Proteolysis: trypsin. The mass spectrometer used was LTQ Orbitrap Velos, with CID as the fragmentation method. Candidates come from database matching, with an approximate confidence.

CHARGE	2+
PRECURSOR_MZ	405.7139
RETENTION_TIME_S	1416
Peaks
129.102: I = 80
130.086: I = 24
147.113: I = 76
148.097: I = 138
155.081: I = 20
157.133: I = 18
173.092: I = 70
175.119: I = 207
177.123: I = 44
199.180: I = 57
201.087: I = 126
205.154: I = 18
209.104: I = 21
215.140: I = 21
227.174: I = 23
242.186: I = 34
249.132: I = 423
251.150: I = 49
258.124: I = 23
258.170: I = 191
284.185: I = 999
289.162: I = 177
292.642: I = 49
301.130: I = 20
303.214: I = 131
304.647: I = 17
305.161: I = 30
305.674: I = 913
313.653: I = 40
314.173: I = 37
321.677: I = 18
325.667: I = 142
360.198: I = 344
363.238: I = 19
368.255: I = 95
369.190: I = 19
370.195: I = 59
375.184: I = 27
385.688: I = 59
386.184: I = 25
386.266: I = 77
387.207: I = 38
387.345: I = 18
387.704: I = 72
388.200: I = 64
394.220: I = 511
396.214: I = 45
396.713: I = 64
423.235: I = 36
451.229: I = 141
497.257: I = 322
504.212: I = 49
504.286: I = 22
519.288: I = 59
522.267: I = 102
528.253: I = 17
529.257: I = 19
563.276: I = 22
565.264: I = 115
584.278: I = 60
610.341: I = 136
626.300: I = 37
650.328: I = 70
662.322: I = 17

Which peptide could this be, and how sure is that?
1) AQ(deam)IHAGGR: 99%

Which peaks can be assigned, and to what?
- 175.12: y1
- 289.16: y3
- 360.20: y4
- 497.26: y5
- 249.13: y5++
- 610.34: y6
- 305.67: y6++
- 370.20: y7++
- 201.09: b2
- 314.17: b3
- 451.23: b4
- 522.27: b5
- 173.09: a2
- 423.24: a4
- 396.71: precursor-H2O++
- 209.10: int. HA
- 251.15: int. IH

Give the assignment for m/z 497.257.
Peak at m/z 497.257, assigned y5: the last 5 residues (HAGGR), charge 1+.

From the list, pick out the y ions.
y1, y3, y4, y5, y6 and y7.